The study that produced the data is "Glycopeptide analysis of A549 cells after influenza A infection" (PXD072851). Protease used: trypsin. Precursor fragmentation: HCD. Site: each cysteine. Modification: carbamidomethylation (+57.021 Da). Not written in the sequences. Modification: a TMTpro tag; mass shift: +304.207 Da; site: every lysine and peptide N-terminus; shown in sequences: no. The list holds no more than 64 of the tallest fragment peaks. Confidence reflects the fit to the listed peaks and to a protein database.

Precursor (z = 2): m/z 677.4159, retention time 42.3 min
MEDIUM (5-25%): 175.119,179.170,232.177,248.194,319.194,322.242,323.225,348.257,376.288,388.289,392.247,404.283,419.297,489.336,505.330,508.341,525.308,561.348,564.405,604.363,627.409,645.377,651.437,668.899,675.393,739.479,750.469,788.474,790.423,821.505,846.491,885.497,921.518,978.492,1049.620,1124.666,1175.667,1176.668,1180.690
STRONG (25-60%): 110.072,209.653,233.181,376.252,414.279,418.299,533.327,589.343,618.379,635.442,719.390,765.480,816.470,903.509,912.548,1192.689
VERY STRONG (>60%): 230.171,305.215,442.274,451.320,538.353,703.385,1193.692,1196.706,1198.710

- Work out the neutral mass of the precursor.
  Neutral mass: 1352.817 Da; formula: (m/z − 1.00728) × 2.

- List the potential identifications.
  ALDDAIK, 98%

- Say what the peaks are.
  451.320 = y1; 564.405 = y2; 635.442 = y3; 750.469 = y4; 376.252 = b1; 489.336 = b2; 604.363 = b3; 719.390 = b4; 790.423 = b5; 903.509 = b6; 885.497 = b6-H2O; 348.257 = a1; 668.899 = parent-NH3^2+; 305.215 = intact tag

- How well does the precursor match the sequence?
  Calc. m/z 677.4153, error +0.9 ppm.